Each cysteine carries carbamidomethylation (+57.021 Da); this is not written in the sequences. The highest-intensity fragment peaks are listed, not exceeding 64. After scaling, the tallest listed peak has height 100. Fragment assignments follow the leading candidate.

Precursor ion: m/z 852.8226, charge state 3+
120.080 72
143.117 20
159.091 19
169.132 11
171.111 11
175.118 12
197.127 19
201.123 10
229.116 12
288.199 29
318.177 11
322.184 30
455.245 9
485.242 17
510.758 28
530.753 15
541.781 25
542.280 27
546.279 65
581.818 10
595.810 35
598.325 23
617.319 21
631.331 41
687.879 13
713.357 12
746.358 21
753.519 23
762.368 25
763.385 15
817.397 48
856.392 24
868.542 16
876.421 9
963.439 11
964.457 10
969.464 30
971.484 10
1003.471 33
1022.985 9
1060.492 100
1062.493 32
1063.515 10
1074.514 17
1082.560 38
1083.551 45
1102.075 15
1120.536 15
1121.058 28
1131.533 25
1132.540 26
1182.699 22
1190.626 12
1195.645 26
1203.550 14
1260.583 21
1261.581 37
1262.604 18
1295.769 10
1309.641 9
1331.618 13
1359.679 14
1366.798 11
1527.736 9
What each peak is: 753.519 (y7) | 868.542 (y8) | 1182.699 (y11) | 1295.769 (y12) | 1366.798 (y13) | 510.758 (b9++) | 546.279 (b10++) | 1190.626 (b11) | 595.810 (b11++) | 631.331 (b12++) | 687.879 (b13++) | 1003.471 (b9-NH3) | 1074.514 (b10-NH3)
Ranking:
1. ERGHILEGQAVALSNIDPVIALIK (highly likely)
Error: +1.0 ppm; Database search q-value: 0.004; Stretches of unproven order: E1-Q9, S14-I16, P18-K24
Likely also present: HTGIGFDQLLIVEAPSNPEVDFR/3 at m/z 852.10, with 175.118 (y1) | 322.184 (y2) | 762.368 (y6) | 856.392 (b8) | 963.439 (y8) | 969.464 (b9) | 1060.492 (y9) | 1082.560 (b10) | 1131.533 (y10) | 1195.645 (b11) | 1260.583 (y11)

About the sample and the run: Protease for the digest: trypsin. Note that the data were acquired on Orbitrap Exploris 480 with HCD fragmentation.